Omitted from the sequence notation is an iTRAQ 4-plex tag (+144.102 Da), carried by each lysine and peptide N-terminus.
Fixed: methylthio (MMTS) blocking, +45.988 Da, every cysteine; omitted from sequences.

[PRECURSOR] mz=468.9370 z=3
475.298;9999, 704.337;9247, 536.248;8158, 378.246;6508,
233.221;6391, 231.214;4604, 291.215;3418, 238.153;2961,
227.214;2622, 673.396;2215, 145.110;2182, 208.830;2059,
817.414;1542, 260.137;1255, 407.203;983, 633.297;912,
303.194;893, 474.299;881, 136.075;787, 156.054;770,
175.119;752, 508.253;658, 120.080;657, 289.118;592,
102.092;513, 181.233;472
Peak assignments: 291.215: y1, 378.246: y2, 475.298: y3, 238.153: y3 2+, 260.137: b1, 407.203: b2, 536.248: b3, 633.297: b4, 704.337: b5, 817.414: b6, 508.253: a3, 120.080: imm. F, 145.110: tag ion
Peptide: DFEPALIPSK
Est. probability: 99%
Also possible: nothing close
Modifications: only the fixed ones; Elemental formula: C60[13C]6H105N13[15N]2O18; Monoisotopic mass: 1403.7904 Da; Matched intensity: 67%; Observed mass: 1403.789 Da; Order taken from the database: none

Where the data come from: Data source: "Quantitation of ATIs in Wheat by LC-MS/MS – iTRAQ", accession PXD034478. Organisms in this study: Triticum aestivum and Triticum turgidum subsp. durum. Proteins were subjected to digestion with trypsin. Mass spectrometer used: Q Exactive HF.